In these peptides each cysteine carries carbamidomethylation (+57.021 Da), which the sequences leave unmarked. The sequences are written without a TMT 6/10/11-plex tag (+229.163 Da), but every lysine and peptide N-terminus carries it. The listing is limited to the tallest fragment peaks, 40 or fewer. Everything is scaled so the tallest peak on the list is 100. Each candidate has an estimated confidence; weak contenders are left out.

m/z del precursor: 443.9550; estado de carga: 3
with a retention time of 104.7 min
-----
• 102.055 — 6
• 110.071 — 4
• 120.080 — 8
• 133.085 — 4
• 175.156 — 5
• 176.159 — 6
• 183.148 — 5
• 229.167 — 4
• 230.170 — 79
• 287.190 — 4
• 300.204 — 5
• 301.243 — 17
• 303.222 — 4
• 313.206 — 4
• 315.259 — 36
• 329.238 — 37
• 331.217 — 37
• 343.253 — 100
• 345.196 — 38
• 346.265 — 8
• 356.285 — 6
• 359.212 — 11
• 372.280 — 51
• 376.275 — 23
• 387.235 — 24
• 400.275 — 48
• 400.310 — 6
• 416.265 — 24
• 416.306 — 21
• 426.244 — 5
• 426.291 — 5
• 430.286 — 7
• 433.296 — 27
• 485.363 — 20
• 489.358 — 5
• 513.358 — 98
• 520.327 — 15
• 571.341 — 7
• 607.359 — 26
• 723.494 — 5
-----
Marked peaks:
376.275,y1 +K
433.296,y2 +G
520.327,y3 +S
607.359,y4 +S
343.253,b1 +L
400.275,b2 +G
513.358,b3 +L
723.494,b5 +PL
416.265,y2-NH3
315.259,a1
372.280,a2
485.363,a3
230.170,intact tag
Assignment: LGLPLSSGK 99%
Formula: C55[13C]8H110N12[15N]2O16
Monoisotopic mass: 1328.8433 Da
Precursor mass error: -0.1 ppm
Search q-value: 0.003
Order not fixed by the main ion series: P4-L5

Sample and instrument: Species sampled: Felis catus. Tissue bead-beaten in RIPA, spiked with beta-lactoglobulin, reduced, alkylated, acetone precipitated, trypsin/Lys-C digested, TMT 6-plex labelled, pooled, RP and SCX cleaned; nanoLC-MS/MS on Orbitrap Fusion Lumos, three injections per TMT set. The sample: material: kidney cortex. The sample was digested using trypsin. Spectra from Orbitrap Fusion Lumos.